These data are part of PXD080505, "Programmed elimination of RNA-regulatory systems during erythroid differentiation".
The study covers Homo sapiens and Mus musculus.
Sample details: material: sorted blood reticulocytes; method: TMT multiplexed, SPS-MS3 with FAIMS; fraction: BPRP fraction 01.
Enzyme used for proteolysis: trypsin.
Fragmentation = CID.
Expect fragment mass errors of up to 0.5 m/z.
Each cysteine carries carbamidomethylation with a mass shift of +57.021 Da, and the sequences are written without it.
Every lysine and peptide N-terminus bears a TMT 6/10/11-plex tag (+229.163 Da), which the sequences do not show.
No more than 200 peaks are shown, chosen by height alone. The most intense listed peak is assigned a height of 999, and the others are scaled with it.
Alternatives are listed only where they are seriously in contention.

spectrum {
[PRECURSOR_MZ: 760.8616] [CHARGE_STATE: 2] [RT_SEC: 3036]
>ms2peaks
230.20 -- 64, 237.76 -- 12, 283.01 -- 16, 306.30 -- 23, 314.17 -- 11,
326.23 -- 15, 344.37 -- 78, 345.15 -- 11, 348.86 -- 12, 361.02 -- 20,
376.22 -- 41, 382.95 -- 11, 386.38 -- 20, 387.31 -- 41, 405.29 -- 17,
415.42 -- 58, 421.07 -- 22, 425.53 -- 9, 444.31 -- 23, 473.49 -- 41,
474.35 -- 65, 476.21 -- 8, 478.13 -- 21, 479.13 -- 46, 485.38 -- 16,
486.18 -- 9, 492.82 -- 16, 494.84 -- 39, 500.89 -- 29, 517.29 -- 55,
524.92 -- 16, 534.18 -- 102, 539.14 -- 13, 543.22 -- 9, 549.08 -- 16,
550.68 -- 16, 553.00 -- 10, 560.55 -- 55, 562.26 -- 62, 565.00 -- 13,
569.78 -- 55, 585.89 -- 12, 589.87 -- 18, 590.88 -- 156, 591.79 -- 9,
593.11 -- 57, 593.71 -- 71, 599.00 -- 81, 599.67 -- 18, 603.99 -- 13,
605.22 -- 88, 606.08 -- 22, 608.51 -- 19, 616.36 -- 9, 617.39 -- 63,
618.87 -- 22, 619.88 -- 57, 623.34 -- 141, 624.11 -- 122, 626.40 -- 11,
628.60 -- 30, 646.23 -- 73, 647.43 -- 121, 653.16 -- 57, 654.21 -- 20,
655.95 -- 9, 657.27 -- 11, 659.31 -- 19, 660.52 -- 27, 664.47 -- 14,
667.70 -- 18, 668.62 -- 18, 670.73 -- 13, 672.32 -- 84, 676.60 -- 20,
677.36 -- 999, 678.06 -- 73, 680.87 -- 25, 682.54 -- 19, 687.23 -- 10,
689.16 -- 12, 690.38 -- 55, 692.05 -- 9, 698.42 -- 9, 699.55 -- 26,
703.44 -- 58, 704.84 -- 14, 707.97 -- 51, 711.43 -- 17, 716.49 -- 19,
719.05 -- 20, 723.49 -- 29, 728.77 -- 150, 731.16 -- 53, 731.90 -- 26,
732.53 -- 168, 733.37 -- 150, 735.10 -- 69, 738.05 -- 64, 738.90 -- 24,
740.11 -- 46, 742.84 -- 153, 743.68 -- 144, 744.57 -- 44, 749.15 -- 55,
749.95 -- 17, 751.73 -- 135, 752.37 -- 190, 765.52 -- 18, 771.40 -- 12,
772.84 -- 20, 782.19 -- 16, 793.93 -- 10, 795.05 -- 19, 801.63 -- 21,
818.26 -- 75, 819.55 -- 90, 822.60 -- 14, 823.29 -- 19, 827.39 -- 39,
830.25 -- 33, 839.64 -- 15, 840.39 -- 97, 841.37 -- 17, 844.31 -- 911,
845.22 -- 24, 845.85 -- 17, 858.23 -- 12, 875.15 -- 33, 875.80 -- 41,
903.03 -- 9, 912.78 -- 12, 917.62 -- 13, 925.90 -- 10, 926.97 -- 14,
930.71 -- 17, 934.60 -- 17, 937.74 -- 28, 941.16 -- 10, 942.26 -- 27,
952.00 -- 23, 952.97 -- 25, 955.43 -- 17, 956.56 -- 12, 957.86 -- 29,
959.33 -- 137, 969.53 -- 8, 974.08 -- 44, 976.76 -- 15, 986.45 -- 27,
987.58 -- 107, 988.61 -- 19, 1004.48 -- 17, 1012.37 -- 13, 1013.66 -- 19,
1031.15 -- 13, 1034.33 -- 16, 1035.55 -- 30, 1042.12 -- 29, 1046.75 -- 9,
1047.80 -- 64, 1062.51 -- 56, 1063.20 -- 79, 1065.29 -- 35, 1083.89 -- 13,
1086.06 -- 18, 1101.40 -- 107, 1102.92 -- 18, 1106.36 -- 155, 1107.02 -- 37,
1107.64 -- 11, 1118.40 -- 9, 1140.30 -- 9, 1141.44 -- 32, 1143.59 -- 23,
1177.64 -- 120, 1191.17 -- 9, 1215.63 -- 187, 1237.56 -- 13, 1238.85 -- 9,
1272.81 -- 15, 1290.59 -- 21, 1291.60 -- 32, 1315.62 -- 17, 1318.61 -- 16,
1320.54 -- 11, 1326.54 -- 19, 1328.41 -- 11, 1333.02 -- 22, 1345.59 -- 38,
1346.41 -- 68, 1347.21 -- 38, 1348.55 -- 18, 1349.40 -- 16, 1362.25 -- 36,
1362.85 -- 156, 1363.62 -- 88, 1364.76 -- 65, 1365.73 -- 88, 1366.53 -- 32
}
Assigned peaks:
  306.30 y2
  387.31 a2
  534.18 y4
  562.26 b3
  677.36 b4
  751.73 prec-H2O²⁺
  827.39 y6-NH3
  840.39 b5
  841.37 b5+i
  844.31 y6
  845.22 y6+i
  959.33 y7
  987.58 b6
  988.61 b6+i
  1101.40 b7
  1106.36 y8
  1177.64 y9
  1215.63 b8
Potential peptides:
1. NAFDYFNNMR (99%)
PTMs: only the fixed ones | Calculated mass: 1519.7081 Da | Error: +0.4 ppm | Bond coverage: 8 of 9 | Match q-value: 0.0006 | Stretches of unproven order: M9-R10